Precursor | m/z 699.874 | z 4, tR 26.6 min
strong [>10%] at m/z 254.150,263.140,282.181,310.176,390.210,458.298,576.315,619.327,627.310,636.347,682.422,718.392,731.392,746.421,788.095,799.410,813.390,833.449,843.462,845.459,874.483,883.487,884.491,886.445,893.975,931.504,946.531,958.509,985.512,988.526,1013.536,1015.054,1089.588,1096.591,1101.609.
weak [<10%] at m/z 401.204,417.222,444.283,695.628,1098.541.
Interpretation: VYTAGLYLETPSKDGAAIISSDQIKR
Confidence in the match: 0.90
PTMs: none; Elemental formula: C124H202N32O41; Calculated mass: 2795.4705 Da; Stretches of unproven order: V1-Y2, T3-A4, G5-L6, P11-I18, S21-R26
Labelled peaks: 263.140 = b2 | 417.222 = y7++ | 695.628 = precursor-NH3++++ | 731.392 = y20+++ | 746.421 = y6 | 788.095 = y22+++ | 833.449 = y7 | 843.462 = y16++ | 845.459 = y24+++ | 893.975 = y17++ | 946.531 = y8 | 958.509 = y18++ | 1015.054 = y19++ | 1096.591 = y20++

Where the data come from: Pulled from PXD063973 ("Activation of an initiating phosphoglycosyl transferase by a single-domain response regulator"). Sample source (organism): Myxococcus xanthus DK 1622. Sample conditions: strain: DK1622 background; material: cells. The protease here was trypsin. The fragmentation method was HCD, and the measurements were made on Orbitrap Exploris 480.